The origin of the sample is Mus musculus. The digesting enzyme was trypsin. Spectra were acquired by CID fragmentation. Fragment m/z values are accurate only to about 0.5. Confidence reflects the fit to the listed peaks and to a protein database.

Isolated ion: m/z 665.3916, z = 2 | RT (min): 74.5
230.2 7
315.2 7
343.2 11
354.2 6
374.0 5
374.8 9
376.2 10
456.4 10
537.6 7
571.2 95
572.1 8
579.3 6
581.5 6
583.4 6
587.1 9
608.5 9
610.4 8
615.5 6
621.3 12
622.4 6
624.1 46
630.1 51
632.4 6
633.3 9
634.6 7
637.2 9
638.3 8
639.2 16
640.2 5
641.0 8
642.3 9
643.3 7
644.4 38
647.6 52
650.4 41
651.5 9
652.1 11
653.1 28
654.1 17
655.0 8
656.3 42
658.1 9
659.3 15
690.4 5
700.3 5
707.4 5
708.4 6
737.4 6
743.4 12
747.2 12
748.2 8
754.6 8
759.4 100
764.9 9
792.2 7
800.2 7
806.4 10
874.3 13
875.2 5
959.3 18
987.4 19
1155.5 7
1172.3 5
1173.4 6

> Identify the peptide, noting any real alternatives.
[TMT6plex]-LLMGDLSPVR, probability 99%

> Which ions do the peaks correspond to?
y5 571.2, y7 743.4, y8 874.3, y9 987.4, b1 343.2, b2 456.4, b3 587.1, b4 644.4, b5 759.4, b7 959.3, b9 1155.5, y3-17 354.2, a1 315.2, precursor-18(2+) 656.3, y5+i 572.1, y8+i 875.2

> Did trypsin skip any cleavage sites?
None.

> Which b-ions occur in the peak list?
b1, b2, b3, b4, b5, b7 and b9.